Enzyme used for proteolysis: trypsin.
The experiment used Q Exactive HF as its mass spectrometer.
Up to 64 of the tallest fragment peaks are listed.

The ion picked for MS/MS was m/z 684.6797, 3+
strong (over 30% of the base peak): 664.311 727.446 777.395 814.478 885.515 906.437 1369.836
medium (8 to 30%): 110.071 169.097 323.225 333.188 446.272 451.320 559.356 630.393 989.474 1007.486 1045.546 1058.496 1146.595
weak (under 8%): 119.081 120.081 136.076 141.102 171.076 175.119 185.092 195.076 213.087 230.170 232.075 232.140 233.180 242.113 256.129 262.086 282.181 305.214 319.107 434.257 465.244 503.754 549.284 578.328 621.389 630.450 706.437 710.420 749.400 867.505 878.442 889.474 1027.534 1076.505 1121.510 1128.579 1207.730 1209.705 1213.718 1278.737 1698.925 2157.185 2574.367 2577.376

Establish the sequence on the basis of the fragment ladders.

The 3+ precursor at m/z 684.6797 corresponds to a neutral mass of 2051.017 Da.

Reading the y ions from the C-terminus, with water plus a proton (19.018) as the start:
y1 175.119: +156.101 = R
y2 232.140: +57.021 = G
y3 333.188: +101.048 = T
y4 446.272: +113.084 = L/I
y5 559.356: +113.084 = L/I
y6 630.393: +71.037 = A
y7 727.446: +97.053 = P
y8 814.478: +87.032 = S
y9 885.515: +71.037 = A
y10 1045.546: +160.031 = C(+57.02)
y11 1146.595: +101.049 = T
What is left from the last y ion to MH+: 905.43 = an unresolved gap

Beginning at a proton (1.007), read the b ions from the N-terminus:
b1 434.257: +433.250 = E with the terminal +304.21
b2 549.284: +115.027 = D
b3 664.311: +115.027 = D
b4 777.395: +113.084 = L/I
b5 906.437: +129.042 = E
b6 1007.486: +101.049 = T

[TMTpro]-EDDLETC[Carbamidomethyl]ASPALLTGR is the matched peptide, and its calculated mass is 2051.017 Da. Note that the steps do not separate L from I.

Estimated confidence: 0.99
Marked peaks: b3+ 664.311; y7+ 727.446; b4+ 777.395; y8+ 814.478; b5+ 906.437; y9+ 885.515; y10+ 1045.546; b6-H2O+ 989.474; y11+ 1146.595; b6+ 1007.486; y6+ 630.393; y5+ 559.356; y4+ 446.272; int. PA 169.097; y3+ 333.188; b2+ 549.284; y1+ 175.119; b1+ 434.257; int. PAL 282.181; cleaved tag 305.214; a5+ 878.442; int. TC[Carbamidomethyl] 262.086; a4+ 749.400; int. PA-CO 141.102; y9-H2O+ 867.505; y7-NH3+ 710.420; int. C[Carbamidomethyl]AS 319.107; y10-H2O+ 1027.534; int. ASP 256.129; y2+ 232.140; int. SP 185.092; int. C[Carbamidomethyl]A 232.075; y11-H2O+ 1128.579